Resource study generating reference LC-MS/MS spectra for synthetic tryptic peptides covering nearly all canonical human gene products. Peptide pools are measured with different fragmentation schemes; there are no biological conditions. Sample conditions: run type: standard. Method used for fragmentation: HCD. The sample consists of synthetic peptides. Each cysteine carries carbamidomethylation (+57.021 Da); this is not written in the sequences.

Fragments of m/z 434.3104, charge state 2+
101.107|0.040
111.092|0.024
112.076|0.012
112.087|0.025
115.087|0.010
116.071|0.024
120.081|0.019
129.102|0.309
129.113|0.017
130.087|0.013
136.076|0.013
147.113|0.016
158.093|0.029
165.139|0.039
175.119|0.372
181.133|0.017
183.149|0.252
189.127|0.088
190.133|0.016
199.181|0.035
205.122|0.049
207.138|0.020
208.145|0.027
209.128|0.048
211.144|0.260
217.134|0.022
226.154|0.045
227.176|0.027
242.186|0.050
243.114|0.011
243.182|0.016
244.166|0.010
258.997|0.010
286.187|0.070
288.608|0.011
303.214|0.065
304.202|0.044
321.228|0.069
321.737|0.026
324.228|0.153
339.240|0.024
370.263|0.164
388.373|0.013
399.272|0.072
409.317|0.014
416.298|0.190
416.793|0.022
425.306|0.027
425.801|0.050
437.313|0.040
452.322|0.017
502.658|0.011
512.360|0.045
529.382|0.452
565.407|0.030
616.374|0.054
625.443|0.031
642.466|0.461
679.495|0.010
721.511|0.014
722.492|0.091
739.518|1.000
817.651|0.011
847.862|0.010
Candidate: KPLILKR (99%)
Modifications: none | Stretches of unproven order: none
Peak annotations: 101.107 = a1+; 112.087 = imm(R-NH3); 129.113 = imm(R); 158.093 = y1-NH3+; 175.119 = y1+; 183.149 = PL-CO internal; 199.181 = LI-CO internal; 208.145 = b2-H2O+; 209.128 = b2-NH3+; 211.144 = PL internal; 226.154 = b2+; 227.176 = LI internal; 242.186 = LK internal; 286.187 = y2-NH3+; 303.214 = y2+; 321.228 = b3-H2O+; 321.737 = y5++; 324.228 = PLI internal; 339.240 = b3+; 370.263 = y6++; 399.272 = y3-NH3+; 416.298 = y3+; 425.306 = p-H2O++; 425.801 = p-NH3++; 437.313 = PLIL internal; 452.322 = b4+; 512.360 = y4-NH3+; 529.382 = y4+; 565.407 = b5+; 625.443 = y5-NH3+; 642.466 = y5+; 722.492 = y6-NH3+; 739.518 = y6+